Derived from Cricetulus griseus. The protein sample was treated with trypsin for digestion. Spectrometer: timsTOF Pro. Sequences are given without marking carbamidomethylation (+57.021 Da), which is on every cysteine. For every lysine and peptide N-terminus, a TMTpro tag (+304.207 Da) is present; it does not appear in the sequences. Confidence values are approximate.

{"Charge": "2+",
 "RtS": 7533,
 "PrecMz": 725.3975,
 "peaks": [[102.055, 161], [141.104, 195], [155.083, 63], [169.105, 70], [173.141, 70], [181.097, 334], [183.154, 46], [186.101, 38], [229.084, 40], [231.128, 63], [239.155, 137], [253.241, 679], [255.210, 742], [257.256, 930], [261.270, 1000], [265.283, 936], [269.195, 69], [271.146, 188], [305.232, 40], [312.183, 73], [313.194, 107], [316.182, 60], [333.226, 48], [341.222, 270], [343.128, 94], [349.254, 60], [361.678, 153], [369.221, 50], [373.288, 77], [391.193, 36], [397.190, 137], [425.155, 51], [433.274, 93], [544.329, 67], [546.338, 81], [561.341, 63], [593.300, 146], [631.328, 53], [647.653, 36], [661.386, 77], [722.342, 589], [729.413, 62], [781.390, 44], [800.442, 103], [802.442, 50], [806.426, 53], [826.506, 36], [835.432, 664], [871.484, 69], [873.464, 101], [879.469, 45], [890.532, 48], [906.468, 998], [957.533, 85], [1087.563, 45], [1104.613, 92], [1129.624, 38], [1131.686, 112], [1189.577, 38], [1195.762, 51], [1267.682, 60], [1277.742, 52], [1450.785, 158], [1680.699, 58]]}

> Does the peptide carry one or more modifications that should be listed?
None.

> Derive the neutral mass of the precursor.
Taking the proton mass 1.00728 off the m/z and then multiplying by 2 gives 1448.780 Da.

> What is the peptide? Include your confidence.
QCELAPTLLT
ID confidence: very likely, 95%

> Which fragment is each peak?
{"544.329": "y5", "433.274": "b1 +Q", "593.300": "b2 +C", "722.342": "b3 +E", "835.432": "b4 +L", "906.468": "b5 +A", "102.055": "y1-H2O", "1087.563": "b7-NH3"}

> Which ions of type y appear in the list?
y5.

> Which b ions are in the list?
b1, b2, b3, b4 and b5.

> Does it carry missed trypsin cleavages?
No, none.

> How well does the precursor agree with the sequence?
The deviation from the calculated m/z of 725.4008 is -4.5 ppm.